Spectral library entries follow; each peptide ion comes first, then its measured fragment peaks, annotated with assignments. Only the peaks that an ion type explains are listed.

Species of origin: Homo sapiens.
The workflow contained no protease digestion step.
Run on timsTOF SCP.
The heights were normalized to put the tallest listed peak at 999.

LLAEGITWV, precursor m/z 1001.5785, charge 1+
[
258.110   147 "internal AEG"
298.214   140 "b_3"
371.194   477 "internal LAEG"
401.206   164 "internal EGIT"
405.216   193 "y_3"
427.255   200 "b_4"
456.283   492 "a_5"
466.269   161 "b_5-H2O"
484.277   999 "b_5"
557.321   145 "y_5-H2O"
569.367   870 "a_6"
579.352   155 "b_6-H2O"
597.361   475 "b_6"
670.413   198 "a_7"
680.399   521 "b_7-H2O"
698.411   444 "b_7"
866.485   214 "b_8-H2O"
884.494   147 "b_8"
]
Estimated confidence: almost certain

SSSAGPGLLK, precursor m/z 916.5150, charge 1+
[
268.166   93 "internal PGL"
381.252   41 "internal PGLL"
390.165   57 "b_5"
526.228   207 "b_7-H2O"
527.358   999 "y_5"
544.235   176 "b_7"
584.380   767 "y_6"
629.327   215 "a_8"
639.307   387 "b_8-H2O"
655.414   244 "y_7"
657.321   808 "b_8"
724.429   135 "y_8-H2O"
742.447   239 "y_8"
752.399   96 "b_9-H2O"
770.407   278 "b_9"
829.478   77 "y_9"
898.501   320 "precursor-H2O"
]
Estimated confidence: almost certain

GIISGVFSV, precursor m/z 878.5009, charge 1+
[
244.130   96 "internal SGV"
352.186   189 "y_3"
371.232   107 "b_4"
410.239   257 "b_5-H2O"
428.252   440 "b_5"
499.324   995 "a_6"
509.306   152 "b_6-H2O"
527.320   999 "b_6"
577.298   95 "y_6-H2O"
595.308   274 "y_6"
646.394   447 "a_7"
656.382   91 "b_7-H2O"
674.383   385 "b_7"
708.387   121 "y_7"
733.426   105 "a_8"
743.408   105 "b_8-H2O"
761.420   246 "b_8"
860.484   238 "precursor-H2O"
]
Estimated confidence: almost certain

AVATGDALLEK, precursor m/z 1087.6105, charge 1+
[
389.237   225 "y_3"
427.259   274 "internal ALLE"
558.281   182 "a_7"
573.359   206 "y_5"
586.286   408 "b_7"
670.369   318 "y_6-H2O"
688.378   460 "y_6"
699.375   461 "b_8"
745.406   362 "y_7"
794.456   379 "b_9-H2O"
917.503   999 "y_9"
941.491   265 "b_10"
]
Estimated confidence: almost certain